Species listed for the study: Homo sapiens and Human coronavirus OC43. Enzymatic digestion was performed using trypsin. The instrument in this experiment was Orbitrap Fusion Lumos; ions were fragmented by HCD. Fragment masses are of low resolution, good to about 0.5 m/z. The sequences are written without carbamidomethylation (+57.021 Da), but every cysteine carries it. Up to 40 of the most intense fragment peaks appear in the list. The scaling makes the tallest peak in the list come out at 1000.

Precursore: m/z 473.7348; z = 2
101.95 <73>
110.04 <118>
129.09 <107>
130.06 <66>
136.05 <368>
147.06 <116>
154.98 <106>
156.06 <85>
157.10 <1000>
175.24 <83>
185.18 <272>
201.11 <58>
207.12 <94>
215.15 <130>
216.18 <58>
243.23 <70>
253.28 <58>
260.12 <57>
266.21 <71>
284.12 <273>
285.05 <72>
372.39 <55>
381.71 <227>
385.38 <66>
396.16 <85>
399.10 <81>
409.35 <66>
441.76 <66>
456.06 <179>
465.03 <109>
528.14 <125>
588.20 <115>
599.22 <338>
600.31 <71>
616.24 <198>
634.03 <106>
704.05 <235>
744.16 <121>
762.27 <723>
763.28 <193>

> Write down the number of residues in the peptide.
Residue count: 8.

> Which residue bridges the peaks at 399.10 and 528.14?
For a gap of 129.04, the match is glutamate (E), with residue mass 129.04.

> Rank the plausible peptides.
AIYAEDHK
Est. probability: 0.99

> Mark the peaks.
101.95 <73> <?>
110.04 <118> <Imm-H>
129.09 <107> <y1-H2O>
130.06 <66> <?>
136.05 <368> <Imm-Y>
147.06 <116> <y1>
154.98 <106> <?>
156.06 <85> <?>
157.10 <1000> <a2>
175.24 <83> <?>
185.18 <272> <b2>
201.11 <58> <?>
207.12 <94> <?>
215.15 <130> <?>
216.18 <58> <?>
243.23 <70> <?>
253.28 <58> <?>
260.12 <57> <?>
266.21 <71> <y2-H2O>
284.12 <273> <y2>
285.05 <72> <?>
372.39 <55> <?>
381.71 <227> <y6++>
385.38 <66> <?>
396.16 <85> <?>
399.10 <81> <y3>
409.35 <66> <?>
441.76 <66> <?>
456.06 <179> <?>
465.03 <109> <?>
528.14 <125> <y4>
588.20 <115> <?>
599.22 <338> <y5>
600.31 <71> <y5 isotope>
616.24 <198> <?>
634.03 <106> <?>
704.05 <235> <?>
744.16 <121> <?>
762.27 <723> <y6>
763.28 <193> <y6 isotope>

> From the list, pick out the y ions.
y1, y2, y3, y4, y5 and y6.

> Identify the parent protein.
Vacuolar fusion protein MON1 homolog B (MON1B, Q7L1V2, Homo sapiens), residues 155 to 162.

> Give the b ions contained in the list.
b2.

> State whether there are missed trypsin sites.
Count: 0.